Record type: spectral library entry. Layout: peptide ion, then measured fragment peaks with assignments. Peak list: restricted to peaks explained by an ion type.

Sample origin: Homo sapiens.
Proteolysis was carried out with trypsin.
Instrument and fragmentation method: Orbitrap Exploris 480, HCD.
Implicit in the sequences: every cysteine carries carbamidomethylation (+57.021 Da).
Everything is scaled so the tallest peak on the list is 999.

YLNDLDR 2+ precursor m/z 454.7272
136.08	999	imm(Y)
158.09	36	y1-NH3
175.12	234	y1
249.16	353	a2
259.15	76	b2-H2O
273.12	36	y2-NH3
277.16	51	b2
290.14	27	y2
403.23	147	y3
518.26	100	y4
615.27	104	y5-NH3
632.30	559	y5
728.37	36	y6-NH3
745.39	197	y6
Reliability: 99%

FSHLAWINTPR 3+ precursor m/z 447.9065
110.07	174	imm(H)
120.08	377	imm(F)
159.09	501	imm(W)
175.12	283	y1
225.10	87	int SH
251.15	94	int HL
255.15	235	y2-NH3
272.17	269	y2
322.19	54	int HLA
338.18	84	int SHL
354.16	94	b3-H2O
371.69	47	b6 2+
372.17	210	b3
373.22	193	y3
409.22	77	int SHLA
457.25	92	a4
469.25	202	y4-H2O
470.24	284	y4-NH3
485.25	167	b4
487.26	999	y4
528.29	54	a5
538.28	74	b5-H2O
556.29	391	b5
600.35	193	y5
742.37	203	b6
Reliability: 99%

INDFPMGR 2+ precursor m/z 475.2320
120.08	403	imm(F)
158.09	180	y1-NH3
175.12	999	y1
215.11	90	y2-NH3
228.13	93	b2
343.16	182	b3
443.21	107	y4-NH3
460.23	895	y4
607.30	644	y5
722.33	386	y6
819.35	101	y7-NH3
836.37	444	y7
Reliability: 99%

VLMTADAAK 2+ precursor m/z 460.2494
129.10	100	y1-H2O
147.11	161	y1
185.17	999	a2
213.16	328	b2
218.15	77	y2
288.12	80	int TAD
289.19	133	y3
475.25	161	y5
576.30	405	y6
707.34	820	y7
820.42	170	y8
Reliability: 99%